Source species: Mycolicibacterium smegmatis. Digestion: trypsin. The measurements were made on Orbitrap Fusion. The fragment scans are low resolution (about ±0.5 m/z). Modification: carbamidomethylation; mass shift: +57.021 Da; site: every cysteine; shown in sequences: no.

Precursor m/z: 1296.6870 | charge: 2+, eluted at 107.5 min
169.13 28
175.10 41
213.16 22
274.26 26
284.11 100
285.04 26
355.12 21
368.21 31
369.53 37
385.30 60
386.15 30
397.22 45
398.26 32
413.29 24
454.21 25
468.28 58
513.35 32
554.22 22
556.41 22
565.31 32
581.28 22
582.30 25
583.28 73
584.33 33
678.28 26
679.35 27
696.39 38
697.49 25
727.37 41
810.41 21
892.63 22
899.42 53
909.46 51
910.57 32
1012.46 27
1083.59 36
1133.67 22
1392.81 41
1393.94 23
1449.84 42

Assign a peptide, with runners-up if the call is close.
DPALGELNVYAGPVLAIGDNVEPLR, almost certain, 99%

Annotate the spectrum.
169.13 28 ?
175.10 41 y1
213.16 22 b2
274.26 26 ?
284.11 100 b3
285.04 26 ?
355.12 21 ?
368.21 31 y3-NH3
369.53 37 ?
385.30 60 y3
386.15 30 ?
397.22 45 b4
398.26 32 ?
413.29 24 ?
454.21 25 b5
468.28 58 ?
513.35 32 ?
554.22 22 ?
556.41 22 ?
565.31 32 b6-H2O
581.28 22 ?
582.30 25 ?
583.28 73 b6
584.33 33 b6 isotope
678.28 26 b7-H2O
679.35 27 b7-NH3
696.39 38 b7
697.49 25 ?
727.37 41 y6
810.41 21 b8
892.63 22 ?
899.42 53 y8
909.46 51 b9
910.57 32 b9 isotope
1012.46 27 y9
1083.59 36 y10
1133.67 22 ?
1392.81 41 y13
1393.94 23 y13 isotope
1449.84 42 y14

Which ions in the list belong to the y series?
y1, y3, y6, y8, y9, y10, y13 and y14.

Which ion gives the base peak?
m/z 284.11 is due to b3, that is, the first 3 residues (DPA), charge 1+.